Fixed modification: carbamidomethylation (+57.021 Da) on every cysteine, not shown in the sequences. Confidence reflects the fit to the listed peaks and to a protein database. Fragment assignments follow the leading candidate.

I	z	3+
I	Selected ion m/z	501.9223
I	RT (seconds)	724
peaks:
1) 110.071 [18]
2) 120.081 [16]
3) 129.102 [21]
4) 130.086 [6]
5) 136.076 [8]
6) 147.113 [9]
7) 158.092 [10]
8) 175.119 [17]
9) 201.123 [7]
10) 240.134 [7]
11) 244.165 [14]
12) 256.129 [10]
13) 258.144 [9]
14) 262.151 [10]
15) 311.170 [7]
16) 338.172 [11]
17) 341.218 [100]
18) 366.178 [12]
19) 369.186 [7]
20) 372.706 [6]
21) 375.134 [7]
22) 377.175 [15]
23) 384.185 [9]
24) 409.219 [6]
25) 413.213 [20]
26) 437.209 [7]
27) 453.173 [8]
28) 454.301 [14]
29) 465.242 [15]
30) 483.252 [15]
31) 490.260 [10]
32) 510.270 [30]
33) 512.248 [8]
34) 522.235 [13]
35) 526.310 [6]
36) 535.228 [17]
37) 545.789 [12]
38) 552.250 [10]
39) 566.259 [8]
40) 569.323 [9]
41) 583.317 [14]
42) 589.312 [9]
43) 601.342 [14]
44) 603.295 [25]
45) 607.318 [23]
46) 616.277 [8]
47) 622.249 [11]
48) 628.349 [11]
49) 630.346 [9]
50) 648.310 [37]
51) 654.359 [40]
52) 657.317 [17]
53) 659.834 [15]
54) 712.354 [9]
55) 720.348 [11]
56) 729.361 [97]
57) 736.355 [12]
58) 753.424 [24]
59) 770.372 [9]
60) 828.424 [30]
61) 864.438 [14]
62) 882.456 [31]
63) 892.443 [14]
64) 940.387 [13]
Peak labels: 147.113 y1 +K | 413.213 y3 +HE | 583.317 y5 +GL | 654.359 y6 +A | 753.424 y7 +V | 882.456 y8 +E | 510.270 y9^2+ +H | 545.789 y10^2+ +A | 603.295 y11^2+ +D | 659.834 y12^2+ +L | 129.102 y1-18 | 130.086 y1-17 | 258.144 y2-18 | 158.092 a2 | 341.218 int VAGL | 366.178 int HEV | 453.173 int DAHE | 110.071 imm H
Leading candidate: NALDAHEVAGLHEK (prob. 0.99)
Modifications: none
Molecular formula: C64H102N20O22
Error: -1.8 ppm
Intensity explained: 39%
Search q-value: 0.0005
From protein: Uncharacterized protein (PPAR00522_LOCUS14240, A0A7S0V7S8)
Order taken from the database: N1-A2, G10-L11, H12-E13

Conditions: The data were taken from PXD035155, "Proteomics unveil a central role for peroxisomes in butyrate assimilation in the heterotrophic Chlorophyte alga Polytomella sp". The sample analysed here came from Polytomella sp. SAG 198.80. The sample: strain: SAG 198.80; material: cells; medium: HAP medium with acetate (1 gC/L); time: exponential growth phase. Proteins were cut into peptides with trypsin. The data come from Q Exactive HF.